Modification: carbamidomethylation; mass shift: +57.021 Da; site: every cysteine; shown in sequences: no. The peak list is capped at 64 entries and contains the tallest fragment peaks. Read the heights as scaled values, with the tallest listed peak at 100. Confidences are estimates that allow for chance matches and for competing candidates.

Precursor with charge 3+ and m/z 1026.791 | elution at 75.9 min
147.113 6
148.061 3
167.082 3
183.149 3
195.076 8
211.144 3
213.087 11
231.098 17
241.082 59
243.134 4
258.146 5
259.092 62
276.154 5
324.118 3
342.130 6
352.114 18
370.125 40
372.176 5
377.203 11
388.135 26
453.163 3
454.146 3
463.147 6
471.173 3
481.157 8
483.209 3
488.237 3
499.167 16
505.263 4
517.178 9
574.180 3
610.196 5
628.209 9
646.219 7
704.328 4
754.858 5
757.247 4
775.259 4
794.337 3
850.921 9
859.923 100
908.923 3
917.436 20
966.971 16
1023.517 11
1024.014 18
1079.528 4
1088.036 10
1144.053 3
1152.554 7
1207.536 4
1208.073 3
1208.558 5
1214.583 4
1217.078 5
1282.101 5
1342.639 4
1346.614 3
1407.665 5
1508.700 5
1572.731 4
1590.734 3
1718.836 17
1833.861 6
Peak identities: 147.113 -> y1; 183.149 -> PL-CO internal; 211.144 -> PL internal; 213.087 -> DP internal; 231.098 -> a2; 241.082 -> b2-H2O; 243.134 -> EL internal; 258.146 -> y2-H2O; 259.092 -> b2; 276.154 -> y2; 370.125 -> b3-H2O; 372.176 -> EEL internal; 377.203 -> y3; 388.135 -> b3; 488.237 -> y4-NH3; 499.167 -> b4-H2O; 505.263 -> y4; 517.178 -> b4; 628.209 -> b5-H2O; 646.219 -> b5; 704.328 -> y11++; 754.858 -> y12++; 757.247 -> b6-H2O; 775.259 -> b6; 794.337 -> y6; 850.921 -> y14-H2O++; 859.923 -> y14++; 908.923 -> y15-NH3++; 917.436 -> y15++; 966.971 -> y16++; 1023.517 -> y17++; 1024.014 -> y17++ isotope; 1079.528 -> y18-NH3++; 1088.036 -> y18++; 1152.554 -> y19++; 1207.536 -> y9; 1208.073 -> y20-H2O++; 1208.558 -> y20-NH3++; 1217.078 -> y20++; 1407.665 -> y11; 1508.700 -> y12; 1718.836 -> y14; 1833.861 -> y15
Leading candidate: EEEEEEEELVDPLTTVREQCEQTEK
Confidence in the match: confident
Modified residues: only the fixed ones
Explained intensity: 85%
Protein: Ubiquinol-cytochrome c reductase hinge protein (UQCRH, A0A9L0T1L1)
Residues: 18-42
Neutral mass: 3077.351 Da
Residues whose order the peaks leave open: P12-L13, T15-V16, R17-Q19, C20-E21

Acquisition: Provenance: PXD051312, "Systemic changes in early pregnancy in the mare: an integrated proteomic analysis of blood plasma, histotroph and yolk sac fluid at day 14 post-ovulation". Taxonomy: Equus caballus. Enzyme: trypsin. Frag. method: HCD.